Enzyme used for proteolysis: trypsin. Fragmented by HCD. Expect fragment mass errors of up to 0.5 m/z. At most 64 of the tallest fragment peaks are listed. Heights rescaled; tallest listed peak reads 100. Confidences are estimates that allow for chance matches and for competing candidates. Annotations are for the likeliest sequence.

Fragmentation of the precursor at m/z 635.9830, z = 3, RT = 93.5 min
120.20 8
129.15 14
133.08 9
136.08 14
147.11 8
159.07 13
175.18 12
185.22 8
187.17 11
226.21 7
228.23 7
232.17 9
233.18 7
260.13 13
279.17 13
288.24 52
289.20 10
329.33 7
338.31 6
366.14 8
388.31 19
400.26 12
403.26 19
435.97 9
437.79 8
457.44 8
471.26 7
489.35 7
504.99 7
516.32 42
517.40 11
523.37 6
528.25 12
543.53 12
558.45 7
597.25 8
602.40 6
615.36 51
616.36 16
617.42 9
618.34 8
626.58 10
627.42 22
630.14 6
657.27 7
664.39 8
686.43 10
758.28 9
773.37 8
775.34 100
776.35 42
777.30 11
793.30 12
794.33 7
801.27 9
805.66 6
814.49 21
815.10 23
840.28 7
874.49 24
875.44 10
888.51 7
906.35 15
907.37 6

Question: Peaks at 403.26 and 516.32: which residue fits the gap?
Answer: They sit 113.06 apart, and that matches leucine or isoleucine (L/I) (residue mass 113.08).

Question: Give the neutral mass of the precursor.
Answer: Mass (neutral) 1904.927 Da, computed as (m/z − 1.00728) × 3.

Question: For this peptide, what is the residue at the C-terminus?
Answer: Arginine (R).

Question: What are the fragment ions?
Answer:
| m/z | ion |
|---|---|
| 175.18 | y1 |
| 288.24 | y2 |
| 388.31 | y6^2 |
| 400.26 | b4 |
| 403.26 | y3 |
| 435.97 | b10-H2O^2 |
| 437.79 | y7^2 |
| 516.32 | y4 |
| 517.40 | y4 13C |
| 528.25 | b6 |
| 615.36 | y5 or b7 |
| 686.43 | b8 |
| 773.37 | b9 |
| 775.34 | y6 |
| 776.35 | y6 13C |
| 874.49 | y7 |
| 875.44 | y7 13C |
| 888.51 | b10 |

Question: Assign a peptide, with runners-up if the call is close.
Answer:
  GDKVGASASDGSVC(cam)VLDLR, 99%